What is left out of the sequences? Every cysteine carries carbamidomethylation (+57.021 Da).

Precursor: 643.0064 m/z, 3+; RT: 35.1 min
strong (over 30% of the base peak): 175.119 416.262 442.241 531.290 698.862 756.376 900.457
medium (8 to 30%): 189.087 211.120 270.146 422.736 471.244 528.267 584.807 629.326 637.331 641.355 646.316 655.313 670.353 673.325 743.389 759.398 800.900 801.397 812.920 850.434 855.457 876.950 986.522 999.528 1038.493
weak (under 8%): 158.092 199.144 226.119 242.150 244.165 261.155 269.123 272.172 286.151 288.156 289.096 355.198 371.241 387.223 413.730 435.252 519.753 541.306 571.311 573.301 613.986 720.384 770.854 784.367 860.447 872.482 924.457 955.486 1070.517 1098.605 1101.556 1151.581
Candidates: {"ARVDVERDNLLDDLQR": 0.99}
Molecular formula: C79H135N27O29; Error: +2.8 ppm; Matched intensity: 75%; Bond coverage: 14 of 15; Measured neutral mass: 1925.997 Da
Matched peaks:
mz,ion
158.092,y1-NH3
175.119,y1
211.120,b2-NH3
242.150,internal LQ
286.151,y2-NH3
413.730,b7++
416.262,y3
442.241,b4
471.244,b8++
519.753,b9-NH3++
528.267,b9++
531.290,y4
541.306,b5
584.807,b10++
629.326,y10++
637.331,p-NH3+++
641.355,b11++
646.316,y5
670.353,b6
698.862,b12++
743.389,y12++
756.376,b13++
759.398,y6
800.900,y13++
801.397,y13++ 13C
812.920,b14++
850.434,y14++
855.457,y7-NH3
872.482,y7
876.950,b15++
924.457,b8-NH3
986.522,y8
1038.493,b9-NH3
1101.556,y9
1151.581,b10-NH3

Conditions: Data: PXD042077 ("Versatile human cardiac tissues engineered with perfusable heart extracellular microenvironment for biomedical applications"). The sample was prepared from Sus scrofa domesticus. Experimental condition: material: decellularized heart extracellular matrix hydrogel. The digesting enzyme was trypsin. Recorded with HCD fragmentation (instrument: Q Exactive HF).